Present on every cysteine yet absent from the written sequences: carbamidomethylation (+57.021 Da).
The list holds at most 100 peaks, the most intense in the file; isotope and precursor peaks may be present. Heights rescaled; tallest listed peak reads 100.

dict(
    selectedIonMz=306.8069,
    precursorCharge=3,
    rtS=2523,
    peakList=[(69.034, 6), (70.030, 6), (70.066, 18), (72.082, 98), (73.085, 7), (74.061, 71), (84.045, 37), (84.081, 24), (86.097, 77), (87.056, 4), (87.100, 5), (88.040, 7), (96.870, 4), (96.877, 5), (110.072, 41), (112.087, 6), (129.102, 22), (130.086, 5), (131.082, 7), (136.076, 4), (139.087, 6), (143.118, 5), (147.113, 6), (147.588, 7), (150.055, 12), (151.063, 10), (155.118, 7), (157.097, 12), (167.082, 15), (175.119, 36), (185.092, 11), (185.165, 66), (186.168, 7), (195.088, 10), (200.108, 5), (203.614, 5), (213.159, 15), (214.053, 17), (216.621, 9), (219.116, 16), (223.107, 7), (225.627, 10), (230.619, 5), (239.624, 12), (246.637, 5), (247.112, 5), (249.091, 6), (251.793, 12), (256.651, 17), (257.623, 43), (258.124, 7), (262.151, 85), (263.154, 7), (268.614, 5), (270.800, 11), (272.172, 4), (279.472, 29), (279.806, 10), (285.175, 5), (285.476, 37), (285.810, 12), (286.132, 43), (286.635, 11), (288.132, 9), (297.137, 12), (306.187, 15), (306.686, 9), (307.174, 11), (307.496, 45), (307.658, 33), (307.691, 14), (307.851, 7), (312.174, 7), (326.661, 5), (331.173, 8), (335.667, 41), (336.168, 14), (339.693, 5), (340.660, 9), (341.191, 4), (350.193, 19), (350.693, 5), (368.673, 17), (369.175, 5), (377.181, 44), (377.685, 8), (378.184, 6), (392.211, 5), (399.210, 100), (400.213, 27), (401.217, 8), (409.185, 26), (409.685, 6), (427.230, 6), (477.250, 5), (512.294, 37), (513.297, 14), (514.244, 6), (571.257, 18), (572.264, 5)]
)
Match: TM(ox)VGHN(deam)SR
Match confidence: 0.99
Chemical formula: C35H59N13O14S | Bond coverage: 7 of 7 | Residues whose order the peaks leave open: none
Peak identities: {"72.082": "imm. V", "262.151": "y2", "74.061": "a1", "377.181": "y3", "257.623": "y4 2+", "286.132": "y5 2+", "335.667": "y6 2+", "110.072": "imm. H", "285.476": "prec-CH4SO 3+", "175.119": "y1", "409.185": "y7 2+", "571.257": "y5", "336.168": "y6 2+ isotope", "285.810": "prec-CH4SO 3+ isotope", "286.635": "y5 2+ isotope", "185.092": "b2-CH4SO", "263.154": "y2 isotope", "258.124": "y4 2+ isotope", "73.085": "imm. V isotope", "409.685": "y7 2+ isotope", "112.087": "imm. R-NH3", "514.244": "y4", "378.184": "y3 isotope", "249.091": "b2", "572.264": "y5 isotope", "326.661": "y6-H2O 2+"}

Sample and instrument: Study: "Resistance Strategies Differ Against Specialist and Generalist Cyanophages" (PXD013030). Conditions of this sample: organism: Synechococcus; treatment: cyanophage infection. The peptides result from digestion with trypsin. MS instrument: Q Exactive | fragmentation: HCD.